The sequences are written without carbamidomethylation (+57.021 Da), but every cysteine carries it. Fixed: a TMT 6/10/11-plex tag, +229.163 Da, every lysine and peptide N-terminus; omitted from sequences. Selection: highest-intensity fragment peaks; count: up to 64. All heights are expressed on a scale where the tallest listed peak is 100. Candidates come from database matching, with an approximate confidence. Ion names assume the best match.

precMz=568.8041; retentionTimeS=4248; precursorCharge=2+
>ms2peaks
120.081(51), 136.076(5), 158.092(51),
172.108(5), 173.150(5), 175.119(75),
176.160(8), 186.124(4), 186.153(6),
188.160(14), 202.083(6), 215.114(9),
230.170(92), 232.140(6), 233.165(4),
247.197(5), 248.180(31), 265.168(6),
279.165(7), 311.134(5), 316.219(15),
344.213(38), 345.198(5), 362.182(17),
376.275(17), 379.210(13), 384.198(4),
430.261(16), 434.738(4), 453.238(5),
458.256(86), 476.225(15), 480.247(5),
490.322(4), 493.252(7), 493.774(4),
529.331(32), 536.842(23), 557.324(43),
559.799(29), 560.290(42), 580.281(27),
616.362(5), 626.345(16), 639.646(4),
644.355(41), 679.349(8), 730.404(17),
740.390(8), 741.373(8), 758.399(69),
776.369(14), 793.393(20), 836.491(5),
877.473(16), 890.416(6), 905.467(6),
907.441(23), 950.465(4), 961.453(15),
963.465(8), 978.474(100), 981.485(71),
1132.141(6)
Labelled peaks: {"120.081": "immonium F", "158.092": "y1-NH3", "175.119": "y1", "202.083": "int(SN)", "215.114": "y2-NH3", "230.170": "tag ion", "232.140": "y2", "316.219": "a1", "344.213": "b1", "362.182": "y3-NH3", "379.210": "y3", "430.261": "a2", "458.256": "b2", "476.225": "y4-NH3", "493.252": "y4", "529.331": "a3", "557.324": "b3", "559.799": "p-H2O^2", "560.290": "p-NH3^2", "580.281": "y5", "616.362": "a4", "626.345": "b4-H2O", "644.355": "b4", "679.349": "y6", "730.404": "a5", "740.390": "b5-H2O", "741.373": "b5-NH3", "758.399": "b5", "776.369": "y7-NH3", "793.393": "y7", "877.473": "a6", "905.467": "b6"}
ID: NNVSNFGR [very high]
Molecular formula: C45[13C]4H78N15[15N]O15
Theoretical neutral mass: 1135.5937 Da
Precursor error: -0.1 ppm
Cleavages seen: 7 of 7
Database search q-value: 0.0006
Protein's organism: Homo sapiens
Precursor neutral mass: 1135.594 Da
Cleavage: one end was not made by the enzyme

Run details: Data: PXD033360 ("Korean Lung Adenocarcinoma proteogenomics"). Sample: Homo sapiens. Experimental condition: material: lung tissue; clinical group: never-smoker lung adenocarcinoma without EGFR or ALK alteration; extract: tryptic peptides, high-pH reversed-phase fraction, global proteome; fraction: 12. Protease used: trypsin. Spectra were recorded on Q Exactive using HCD fragmentation.